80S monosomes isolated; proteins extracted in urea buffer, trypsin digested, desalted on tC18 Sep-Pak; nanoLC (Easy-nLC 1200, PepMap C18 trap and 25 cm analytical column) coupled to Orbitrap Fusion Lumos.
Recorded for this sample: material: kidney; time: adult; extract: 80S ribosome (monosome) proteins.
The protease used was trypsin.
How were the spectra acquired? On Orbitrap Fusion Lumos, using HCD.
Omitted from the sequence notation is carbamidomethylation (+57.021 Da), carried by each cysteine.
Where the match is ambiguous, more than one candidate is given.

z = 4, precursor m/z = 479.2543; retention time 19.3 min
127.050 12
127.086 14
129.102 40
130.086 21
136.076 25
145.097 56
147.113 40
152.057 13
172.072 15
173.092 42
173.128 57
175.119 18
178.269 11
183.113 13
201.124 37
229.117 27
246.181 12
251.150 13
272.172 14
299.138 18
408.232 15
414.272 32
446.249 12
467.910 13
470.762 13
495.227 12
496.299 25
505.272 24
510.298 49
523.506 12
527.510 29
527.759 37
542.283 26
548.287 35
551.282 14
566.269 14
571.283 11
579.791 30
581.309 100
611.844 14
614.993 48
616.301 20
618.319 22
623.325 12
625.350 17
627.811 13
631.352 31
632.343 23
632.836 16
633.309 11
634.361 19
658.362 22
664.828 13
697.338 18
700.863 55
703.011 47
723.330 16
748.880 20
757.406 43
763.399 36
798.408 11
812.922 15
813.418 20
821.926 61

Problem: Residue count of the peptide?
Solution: Its length is 17 residues.

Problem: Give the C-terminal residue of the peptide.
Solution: K, that is, lysine.

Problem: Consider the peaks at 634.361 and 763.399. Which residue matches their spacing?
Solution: The match is glutamate (E): gap 129.038, residue mass 129.043.

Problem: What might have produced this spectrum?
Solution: ATVELHEDKKEGYPAVK
Match confidence: very high
Close rivals: none

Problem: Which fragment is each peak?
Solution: y(1)+ +K 147.113, y(2)+ +V 246.181, y(4)+ +PA 414.272, y(6)+ +GY 634.361, y(7)+ +E 763.399, y(8)++ +K 446.249, y(9)++ +K 510.298, y(12)++ +HED 700.863, y(13)++ +L 757.406, y(13)+++ 505.272, y(14)++ +E 821.926, y(14)+++ 548.287, y(15)+++ +V 581.309, y(16)+++ +T 614.993, b(2)+ +AT 173.092, y(1)-H2O+ 129.102, y(1)-NH3+ 130.086, y(11)-H2O++ 623.325, y(14)-H2O++ 812.922, y(14)-NH3++ 813.418, a(2)+ 145.097, internal TV-CO 173.128, internal TV-H2O 183.113, internal TV 201.124, internal VE 229.117, internal LH 251.150, imm(Y) 136.076

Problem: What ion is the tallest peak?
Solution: m/z 581.309, ion y(15)+++, the last 15 residues (VELHEDKKEGYPAVK), charge 3+.

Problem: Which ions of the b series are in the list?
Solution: b2.